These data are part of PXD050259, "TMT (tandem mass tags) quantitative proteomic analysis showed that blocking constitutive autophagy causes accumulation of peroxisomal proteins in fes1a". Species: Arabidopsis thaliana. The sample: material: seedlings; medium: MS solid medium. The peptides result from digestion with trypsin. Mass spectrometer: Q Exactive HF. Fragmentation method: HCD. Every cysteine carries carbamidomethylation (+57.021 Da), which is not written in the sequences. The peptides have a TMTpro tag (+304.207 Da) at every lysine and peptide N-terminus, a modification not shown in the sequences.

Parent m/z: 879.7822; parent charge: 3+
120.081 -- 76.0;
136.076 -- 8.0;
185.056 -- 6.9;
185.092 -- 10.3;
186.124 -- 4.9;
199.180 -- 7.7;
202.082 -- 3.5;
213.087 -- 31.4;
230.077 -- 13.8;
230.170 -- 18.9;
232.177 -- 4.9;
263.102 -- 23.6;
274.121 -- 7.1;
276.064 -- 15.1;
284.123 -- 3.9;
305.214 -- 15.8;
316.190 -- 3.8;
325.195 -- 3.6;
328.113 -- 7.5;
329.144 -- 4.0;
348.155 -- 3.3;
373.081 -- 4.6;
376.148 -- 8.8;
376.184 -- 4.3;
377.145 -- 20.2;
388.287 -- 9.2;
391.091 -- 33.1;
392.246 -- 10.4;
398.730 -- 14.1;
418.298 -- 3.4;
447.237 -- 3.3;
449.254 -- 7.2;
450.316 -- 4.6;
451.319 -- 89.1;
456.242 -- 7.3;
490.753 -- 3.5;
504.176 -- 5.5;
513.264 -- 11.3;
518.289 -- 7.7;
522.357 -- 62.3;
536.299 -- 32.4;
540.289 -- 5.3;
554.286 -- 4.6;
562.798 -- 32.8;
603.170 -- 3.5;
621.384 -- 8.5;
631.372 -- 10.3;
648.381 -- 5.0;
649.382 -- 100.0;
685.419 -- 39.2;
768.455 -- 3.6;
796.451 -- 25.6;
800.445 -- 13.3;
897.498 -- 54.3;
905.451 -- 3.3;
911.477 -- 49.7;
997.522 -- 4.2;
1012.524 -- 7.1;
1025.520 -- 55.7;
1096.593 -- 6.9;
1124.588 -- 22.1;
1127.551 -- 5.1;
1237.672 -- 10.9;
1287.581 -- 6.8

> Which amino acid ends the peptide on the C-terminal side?
K, that is, lysine.

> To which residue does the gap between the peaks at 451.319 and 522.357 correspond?
Delta = 71.038; match: alanine (A) (residue mass 71.037).

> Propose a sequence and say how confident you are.
SGSLFDNVLICDDPDYAK, 0.99

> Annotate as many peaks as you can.
649.382,b4
451.319,y1
120.081,immonium F
522.357,y2
1025.520,b7
897.498,y5
911.477,b6
685.419,y3
391.091,int CDD
536.299,b3
213.087,int DP
796.451,b5
263.102,int FD
1124.588,b8
377.145,int FDN
305.214,intact tag
276.064,int CD
230.077,int DN
800.445,y4
1237.672,b9
392.246,b1
631.372,b4-H2O
185.092,int DP-CO
376.148,int PDY
621.384,a4
136.076,immonium Y
518.289,b3-H2O
328.113,int DDP
449.254,y5++
274.121,int IC
1012.524,y6
1096.593,a8
1287.581,y8
504.176,int ICDD
1127.551,y7
376.184,int LFD
997.522,a7
329.144,int DNV
768.455,a5
202.082,int DN-CO

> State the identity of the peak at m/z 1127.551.
That peak, m/z 1127.551, is y7: the last 7 residues (DDPDYAK), charge 1+.

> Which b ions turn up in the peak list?
b1, b3, b4, b5, b6, b7, b8 and b9.